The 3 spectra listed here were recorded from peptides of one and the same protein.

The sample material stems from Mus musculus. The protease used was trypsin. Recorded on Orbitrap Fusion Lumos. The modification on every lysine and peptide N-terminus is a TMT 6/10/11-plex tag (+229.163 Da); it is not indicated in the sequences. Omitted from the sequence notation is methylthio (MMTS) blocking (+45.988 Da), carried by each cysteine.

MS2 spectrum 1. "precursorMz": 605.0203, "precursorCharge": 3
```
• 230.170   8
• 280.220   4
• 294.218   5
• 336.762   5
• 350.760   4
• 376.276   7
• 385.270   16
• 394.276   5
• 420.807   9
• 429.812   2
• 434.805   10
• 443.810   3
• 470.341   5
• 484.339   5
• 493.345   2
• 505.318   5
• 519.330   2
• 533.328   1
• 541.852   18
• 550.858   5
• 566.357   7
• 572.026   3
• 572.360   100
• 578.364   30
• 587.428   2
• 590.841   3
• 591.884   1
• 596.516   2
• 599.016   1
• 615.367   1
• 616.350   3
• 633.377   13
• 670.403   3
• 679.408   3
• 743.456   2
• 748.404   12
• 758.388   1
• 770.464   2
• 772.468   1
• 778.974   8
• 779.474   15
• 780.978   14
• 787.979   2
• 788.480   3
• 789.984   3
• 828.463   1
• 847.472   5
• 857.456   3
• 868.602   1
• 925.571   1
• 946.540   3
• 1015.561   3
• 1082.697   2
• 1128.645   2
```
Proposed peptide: KLS[+79.9663]VVDQEK (0.99)
Peak identities:
ion	m/z
whole tag	230.170
b1++	294.218
b2++	350.760
y1+	376.276
b3-H3PO4++	385.270
b4-H3PO4++	434.805
b5-H3PO4++	484.339
y2+	505.318
b5++	533.328
b6-H3PO4++	541.852
prec-H3PO4+++	572.360
b1+	587.428
b6++	590.841
prec-H2O+++	599.016
y3-H2O+	615.367
y3-NH3+	616.350
y3+	633.377
b8-H3PO4++	670.403
y4+	748.404
y5+	847.472
b4-H3PO4+	868.602
y6+	946.540
y7-H3PO4+	1015.561
b6-H3PO4+	1082.697
y8-H3PO4+	1128.645

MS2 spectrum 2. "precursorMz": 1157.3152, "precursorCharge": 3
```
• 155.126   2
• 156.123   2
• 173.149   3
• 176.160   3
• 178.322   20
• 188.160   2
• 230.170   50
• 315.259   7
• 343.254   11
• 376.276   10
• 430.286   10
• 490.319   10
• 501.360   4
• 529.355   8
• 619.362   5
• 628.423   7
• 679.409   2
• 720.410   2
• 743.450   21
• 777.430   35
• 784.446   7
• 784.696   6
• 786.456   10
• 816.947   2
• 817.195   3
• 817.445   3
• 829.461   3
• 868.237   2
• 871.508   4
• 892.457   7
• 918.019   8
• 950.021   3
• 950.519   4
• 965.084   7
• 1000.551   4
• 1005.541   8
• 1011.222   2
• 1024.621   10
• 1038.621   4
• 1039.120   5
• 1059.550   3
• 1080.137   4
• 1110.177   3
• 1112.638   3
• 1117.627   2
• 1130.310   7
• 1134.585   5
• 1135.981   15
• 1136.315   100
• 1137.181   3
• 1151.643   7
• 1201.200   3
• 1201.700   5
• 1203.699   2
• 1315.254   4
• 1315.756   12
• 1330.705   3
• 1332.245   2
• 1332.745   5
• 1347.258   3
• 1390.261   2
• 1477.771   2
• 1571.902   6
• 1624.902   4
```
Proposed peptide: LSVVDQEKVDKFM[+15.9949]IELDGTENK (0.99)
Peak identities:
ion	m/z
whole tag	230.170
a1+	315.259
b1+	343.254
y1+	376.276
b2+	430.286
y2+	490.319
a3+	501.360
b3+	529.355
y3+	619.362
b4+	628.423
b8++	679.409
y4+	720.410
b5+	743.450
y5+	777.430
b10++	786.456
b6+	871.508
y6+	892.457
y12-CH4SO++	918.019
y12++	950.021
y12++ isotope	950.519
b11++	965.084
b7+	1000.551
y7+	1005.541
b12++	1038.621
b12++ isotope	1039.120
y8+	1134.585
prec-CH4SO+++	1135.981
prec-NH3+++	1151.643
y10-CH4SO+	1330.705
b17++	1347.258
y11-CH4SO+	1477.771
b10+	1571.902

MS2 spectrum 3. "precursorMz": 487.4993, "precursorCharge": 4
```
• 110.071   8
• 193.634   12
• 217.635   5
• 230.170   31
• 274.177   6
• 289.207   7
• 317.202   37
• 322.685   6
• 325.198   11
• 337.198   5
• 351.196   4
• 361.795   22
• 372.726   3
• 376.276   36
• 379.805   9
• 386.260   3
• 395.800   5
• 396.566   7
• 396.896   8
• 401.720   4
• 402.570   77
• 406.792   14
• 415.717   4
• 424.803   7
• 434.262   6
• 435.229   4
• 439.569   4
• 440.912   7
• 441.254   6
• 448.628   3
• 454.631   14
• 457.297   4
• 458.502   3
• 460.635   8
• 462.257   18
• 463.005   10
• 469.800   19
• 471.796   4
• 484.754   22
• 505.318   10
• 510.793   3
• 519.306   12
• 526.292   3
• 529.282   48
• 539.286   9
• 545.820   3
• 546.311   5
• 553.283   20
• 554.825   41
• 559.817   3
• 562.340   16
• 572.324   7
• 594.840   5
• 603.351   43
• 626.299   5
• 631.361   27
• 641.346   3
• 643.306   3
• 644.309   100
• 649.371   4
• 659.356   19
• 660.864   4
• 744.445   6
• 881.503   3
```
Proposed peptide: SPDDPARHIS[+79.9663]GEK (0.99)
Peak identities:
ion	m/z
immonium H	110.071
whole tag	230.170
a1+	289.207
b1+	317.202
internal PAR	325.198
y5-H3PO4++	372.726
y1+	376.276
a2+	386.260
y9+++	435.229
y6-H3PO4++	441.254
internal PARH	462.257
prec-H3PO4++++	463.005
b7++	484.754
y2+	505.318
y7-H3PO4++	519.306
b3+	529.282
b8++	553.283
y8-H3PO4++	554.825
y3+	562.340
y9-H3PO4++	603.351
b4-H2O+	626.299
y4-H3PO4+	631.361
b4+	644.309
y10-H3PO4++	660.864
y5-H3PO4+	744.445
y6-H3PO4+	881.503

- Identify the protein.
  Beta-enolase (Eno3, P21550).

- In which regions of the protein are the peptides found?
  KLSVVDQEK (81-89), LSVVDQEKVDKFMIELDGTENK (82-103), SPDDPARHISGEK (263-275).

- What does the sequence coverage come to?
  Out of 434 residues, 36; that is 8%.